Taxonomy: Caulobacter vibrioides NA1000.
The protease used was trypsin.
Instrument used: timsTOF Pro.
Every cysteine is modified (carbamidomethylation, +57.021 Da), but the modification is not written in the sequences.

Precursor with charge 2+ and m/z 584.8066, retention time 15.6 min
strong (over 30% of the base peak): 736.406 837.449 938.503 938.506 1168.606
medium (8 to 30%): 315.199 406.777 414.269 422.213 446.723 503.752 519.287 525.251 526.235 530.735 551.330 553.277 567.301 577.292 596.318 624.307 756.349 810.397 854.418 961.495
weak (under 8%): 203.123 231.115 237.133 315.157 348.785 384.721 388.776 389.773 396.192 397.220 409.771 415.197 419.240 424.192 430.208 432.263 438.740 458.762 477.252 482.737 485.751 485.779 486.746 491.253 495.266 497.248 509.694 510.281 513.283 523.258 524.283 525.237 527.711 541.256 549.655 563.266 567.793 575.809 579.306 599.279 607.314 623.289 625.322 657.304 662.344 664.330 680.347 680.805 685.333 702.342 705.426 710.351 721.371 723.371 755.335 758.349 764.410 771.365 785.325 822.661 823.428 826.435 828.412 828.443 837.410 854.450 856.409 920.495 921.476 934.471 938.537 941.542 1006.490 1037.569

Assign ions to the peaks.
203.12: a(2)+; 231.12: b(2)+; 315.20: y(3)+; 414.27: y(4)+; 415.20: b(4)-H2O+; 419.24: y(8)++; 422.21: GQHV internal; 424.19: TGQH internal; 510.28: y(10)-H2O++; 519.29: y(10)++; 551.33: y(5)+; 575.81: precursor-H2O++; 736.41: y(7)+; 755.34: b(7)+; 837.45: y(8)+; 854.42: b(8)+; 920.50: y(9)-H2O+; 921.48: y(9)-NH3+; 938.51: y(9)+; 1037.57: y(10)+; 1168.61: precursor+

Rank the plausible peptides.
MVTTGQHVPAK, 99%

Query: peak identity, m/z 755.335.
The identity of the m/z 755.335 peak is b(7)+: the first 7 residues (MVTTGQH), charge 1+.

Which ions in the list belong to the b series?
b2, b7 and b8.